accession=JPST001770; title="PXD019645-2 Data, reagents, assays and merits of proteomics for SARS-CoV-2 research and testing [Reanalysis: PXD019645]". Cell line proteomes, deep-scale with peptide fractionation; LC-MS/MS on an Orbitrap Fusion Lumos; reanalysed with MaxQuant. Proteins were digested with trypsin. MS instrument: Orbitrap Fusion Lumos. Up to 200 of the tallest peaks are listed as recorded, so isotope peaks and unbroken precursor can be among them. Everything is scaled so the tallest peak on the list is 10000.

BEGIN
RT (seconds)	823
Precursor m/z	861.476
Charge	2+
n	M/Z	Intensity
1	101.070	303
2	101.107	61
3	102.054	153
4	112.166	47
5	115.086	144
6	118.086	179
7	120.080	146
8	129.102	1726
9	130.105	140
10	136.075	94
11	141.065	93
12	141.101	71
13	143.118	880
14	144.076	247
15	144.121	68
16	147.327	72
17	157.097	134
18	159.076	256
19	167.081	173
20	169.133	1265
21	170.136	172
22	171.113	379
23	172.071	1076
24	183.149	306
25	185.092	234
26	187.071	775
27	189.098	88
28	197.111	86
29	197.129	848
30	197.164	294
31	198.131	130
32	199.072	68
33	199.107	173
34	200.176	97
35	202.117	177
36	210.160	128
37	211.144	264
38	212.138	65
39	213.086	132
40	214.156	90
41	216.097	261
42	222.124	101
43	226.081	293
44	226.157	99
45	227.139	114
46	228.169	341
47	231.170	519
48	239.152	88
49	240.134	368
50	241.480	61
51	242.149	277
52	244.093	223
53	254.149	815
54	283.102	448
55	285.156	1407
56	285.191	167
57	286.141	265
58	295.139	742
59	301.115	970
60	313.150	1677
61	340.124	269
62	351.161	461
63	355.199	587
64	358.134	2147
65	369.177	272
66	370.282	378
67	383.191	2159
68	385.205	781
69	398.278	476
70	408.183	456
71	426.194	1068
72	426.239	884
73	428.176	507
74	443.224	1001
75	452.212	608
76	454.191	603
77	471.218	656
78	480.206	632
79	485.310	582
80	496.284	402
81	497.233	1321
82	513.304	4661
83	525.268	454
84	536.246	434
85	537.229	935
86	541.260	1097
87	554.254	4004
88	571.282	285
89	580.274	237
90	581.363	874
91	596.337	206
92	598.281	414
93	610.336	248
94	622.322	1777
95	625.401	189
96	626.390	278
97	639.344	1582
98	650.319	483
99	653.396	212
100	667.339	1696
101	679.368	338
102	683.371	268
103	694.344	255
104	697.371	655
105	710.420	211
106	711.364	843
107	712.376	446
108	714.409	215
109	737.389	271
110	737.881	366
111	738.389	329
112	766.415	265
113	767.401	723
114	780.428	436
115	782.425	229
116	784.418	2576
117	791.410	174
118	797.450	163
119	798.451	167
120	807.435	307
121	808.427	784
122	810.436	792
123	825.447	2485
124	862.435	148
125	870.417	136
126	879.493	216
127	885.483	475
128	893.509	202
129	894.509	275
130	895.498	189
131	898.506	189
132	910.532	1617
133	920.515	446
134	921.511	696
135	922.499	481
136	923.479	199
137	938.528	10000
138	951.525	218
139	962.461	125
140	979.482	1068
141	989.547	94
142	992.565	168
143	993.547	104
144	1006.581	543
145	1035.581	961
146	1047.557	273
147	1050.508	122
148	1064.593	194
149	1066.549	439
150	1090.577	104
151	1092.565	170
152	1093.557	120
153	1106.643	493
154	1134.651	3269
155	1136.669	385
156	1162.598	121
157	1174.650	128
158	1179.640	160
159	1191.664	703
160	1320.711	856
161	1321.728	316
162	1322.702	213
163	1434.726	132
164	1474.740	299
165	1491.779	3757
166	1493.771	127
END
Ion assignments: y1 +V = 118.09; y2 +I = 231.17; y8 = 784.42; b2 +KV = 228.17; b3 +G = 285.19; b4 +L = 398.28; b5 +D = 513.30; b8 +PSQ = 825.45; b9 +L = 938.53; b10 +P = 1035.58; b11 +V = 1134.65; b12 +G = 1191.66; b12++ = 596.34; b13 +E = 1320.71; b15 +NG = 1491.78; y4-NH3 = 385.21; y8-H2O = 766.42; y9-H2O = 879.49; b2-H2O = 210.16; b2-NH3 = 211.14; b8-H2O = 807.44; b9-H2O = 920.52; b9-NH3 = 921.51; b12-NH3 = 1174.65; b15-NH3 = 1474.74; b15-H2O++ = 737.39; b15-NH3++ = 737.88; a1 = 101.11; a2 = 200.18; a4 = 370.28; a5 = 485.31; a8 = 797.45; a9 = 910.53; int VG-CO = 129.10; int GL-CO = 143.12; int NG-CO = 144.08; int VG = 157.10; int GE-CO = 159.08; int PS-H2O = 167.08; int PV-CO = 169.13; int GL = 171.11; int NG = 172.07; int PS = 185.09; int GE = 187.07; int PV = 197.13; int DP = 213.09; int QL-CO = 214.16; int SQ = 216.10; int EN-H2O = 226.08; int QL = 242.15; int EN = 244.09; int PVG = 254.15; int GEN-H2O = 283.10; int NGI = 285.16; int GLD = 286.14; int PSQ-H2O = 295.14; int GEN = 301.12; int PSQ = 313.15; int GENG = 358.13; int GLDP = 383.19; int DPSQ = 428.18; int PVGEN = 497.23; int PVGENG = 554.25; Imm-Q = 101.07; Imm-E = 102.05; int VG-CO 13C = 130.11; int GL-CO 13C = 144.12; int PV-CO 13C = 170.14; int PV 13C = 198.13; b15-NH3++ 13C = 738.39; a8 13C = 798.45
Rank 1: KVGLDPSQLPVGENGIV (0.99)
PTMs: none
Molecular formula: C76H128N20O25
Calculated mass: 1720.9359 Da
Matched intensity: 64%
Cleavages seen: 12 of 16
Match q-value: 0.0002
Order taken from the database: K1-V2, P6-Q8, N14-G15